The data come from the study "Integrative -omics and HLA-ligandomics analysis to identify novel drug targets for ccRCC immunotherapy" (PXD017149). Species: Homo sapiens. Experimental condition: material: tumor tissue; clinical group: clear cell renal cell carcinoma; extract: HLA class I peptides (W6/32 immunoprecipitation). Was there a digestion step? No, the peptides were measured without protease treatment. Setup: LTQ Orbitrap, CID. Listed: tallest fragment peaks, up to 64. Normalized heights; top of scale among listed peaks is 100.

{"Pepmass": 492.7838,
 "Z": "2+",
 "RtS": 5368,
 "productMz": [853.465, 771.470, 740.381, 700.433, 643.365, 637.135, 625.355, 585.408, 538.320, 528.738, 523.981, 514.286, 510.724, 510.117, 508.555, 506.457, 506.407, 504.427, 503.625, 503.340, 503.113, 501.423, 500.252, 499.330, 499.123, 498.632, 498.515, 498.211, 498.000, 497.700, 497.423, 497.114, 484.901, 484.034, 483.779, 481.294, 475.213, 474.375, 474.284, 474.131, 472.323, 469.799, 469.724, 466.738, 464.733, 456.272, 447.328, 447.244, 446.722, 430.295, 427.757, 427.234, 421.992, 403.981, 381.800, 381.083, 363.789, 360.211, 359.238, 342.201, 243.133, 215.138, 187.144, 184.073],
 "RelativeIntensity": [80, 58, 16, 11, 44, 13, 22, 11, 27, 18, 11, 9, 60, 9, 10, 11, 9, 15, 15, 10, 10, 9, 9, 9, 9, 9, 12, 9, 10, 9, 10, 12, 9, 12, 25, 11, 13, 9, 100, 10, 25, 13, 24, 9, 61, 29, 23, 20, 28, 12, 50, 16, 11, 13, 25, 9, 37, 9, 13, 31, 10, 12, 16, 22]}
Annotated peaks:
y3 +DLL	360.211
y4 +S	447.244
y6 +PV	643.365
b2 +LE	243.133
b3 +V	342.201
b5 +PV	538.320
b6 +S	625.355
b7 +D	740.381
b8 +L	853.465
a2	215.138
precursor-18(2+)	483.779
Likeliest peptide: LEVPVSDLL
Est. probability: 99%
Molecular formula: C45H77N9O15
Error: -0.9 ppm
Backbone bonds with an ion: 6 of 8
Protein: Lysophosphatidylcholine acyltransferase 1 (LPCAT1, Q8NF37)
Protein's organism: Homo sapiens
Neutral mass: 983.553 Da
Order not fixed by the main ion series: L1-E2, P4-V5